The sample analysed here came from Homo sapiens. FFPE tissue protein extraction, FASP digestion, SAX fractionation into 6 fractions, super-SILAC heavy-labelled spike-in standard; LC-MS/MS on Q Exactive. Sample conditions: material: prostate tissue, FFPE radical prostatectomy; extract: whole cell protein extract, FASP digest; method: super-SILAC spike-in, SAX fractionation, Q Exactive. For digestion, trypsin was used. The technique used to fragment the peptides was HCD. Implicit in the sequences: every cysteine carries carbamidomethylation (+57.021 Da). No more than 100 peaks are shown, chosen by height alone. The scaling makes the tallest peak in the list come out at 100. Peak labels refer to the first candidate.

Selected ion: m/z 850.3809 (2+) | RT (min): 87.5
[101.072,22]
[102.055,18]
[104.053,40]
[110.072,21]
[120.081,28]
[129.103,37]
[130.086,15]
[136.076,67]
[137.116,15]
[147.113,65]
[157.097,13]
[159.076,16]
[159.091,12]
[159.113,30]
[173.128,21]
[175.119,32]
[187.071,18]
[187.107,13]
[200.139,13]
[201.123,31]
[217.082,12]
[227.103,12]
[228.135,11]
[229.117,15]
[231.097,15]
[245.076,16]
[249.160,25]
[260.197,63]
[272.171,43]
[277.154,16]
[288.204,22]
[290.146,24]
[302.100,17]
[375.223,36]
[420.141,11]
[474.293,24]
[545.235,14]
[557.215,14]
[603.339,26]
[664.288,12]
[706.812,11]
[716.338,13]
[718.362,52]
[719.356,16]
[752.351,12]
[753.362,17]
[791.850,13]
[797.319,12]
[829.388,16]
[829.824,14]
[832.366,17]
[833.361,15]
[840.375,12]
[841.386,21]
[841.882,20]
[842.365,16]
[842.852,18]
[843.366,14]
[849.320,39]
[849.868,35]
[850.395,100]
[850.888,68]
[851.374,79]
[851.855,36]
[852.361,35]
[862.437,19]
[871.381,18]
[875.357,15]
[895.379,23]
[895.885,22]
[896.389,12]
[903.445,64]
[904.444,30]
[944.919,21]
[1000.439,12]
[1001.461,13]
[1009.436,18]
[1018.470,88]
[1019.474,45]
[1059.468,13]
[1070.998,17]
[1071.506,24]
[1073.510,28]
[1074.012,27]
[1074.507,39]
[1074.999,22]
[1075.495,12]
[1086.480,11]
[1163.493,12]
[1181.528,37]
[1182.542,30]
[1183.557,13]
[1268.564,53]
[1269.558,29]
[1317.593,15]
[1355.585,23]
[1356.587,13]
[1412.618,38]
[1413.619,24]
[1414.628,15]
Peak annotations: 101.072 = Imm-Q, 102.055 = Imm-E, 104.053 = Imm-M, 129.103 = a2, 130.086 = y1-NH3, 136.076 = Imm-Y, 147.113 = y1, 157.097 = b2, 201.123 = internal-EV-CO, 217.082 = internal-DE-CO, 229.117 = internal-EV, 245.076 = internal-DE, 260.197 = y2, 375.223 = y3, 474.293 = y4, 603.339 = y5, 706.812 = y13²⁺, 718.362 = y6, 797.319 = b8, 829.388 = y7-NH3, 903.445 = y8, 904.444 = y8+i, 1018.470 = y9, 1019.474 = y9+i, 1181.528 = y10, 1182.542 = y10+i, 1268.564 = y11, 1269.558 = y11+i, 1355.585 = y12, 1356.587 = y12+i, 1412.618 = y13, 1413.619 = y13+i, 1414.628 = y13+2i
Candidates:
1. VGMGSSYN(deam)GQDEVDIK | 99%
PTMs: deamidation on N8 | Molecular formula: C70H110N18O29S | Calculated monoisotopic mass: 1698.7407 Da | Mass error: +3.9 ppm | Explained intensity: 42% | Bond coverage: 13 of 15 | Source protein: Alpha-ketoglutarate-dependent dioxygenase FTO (FTO, Q9C0B1) | Organism: Homo sapiens | Measured neutral mass: 1698.747 Da | Order not fixed by the main ion series: V1-G2, G9-Q10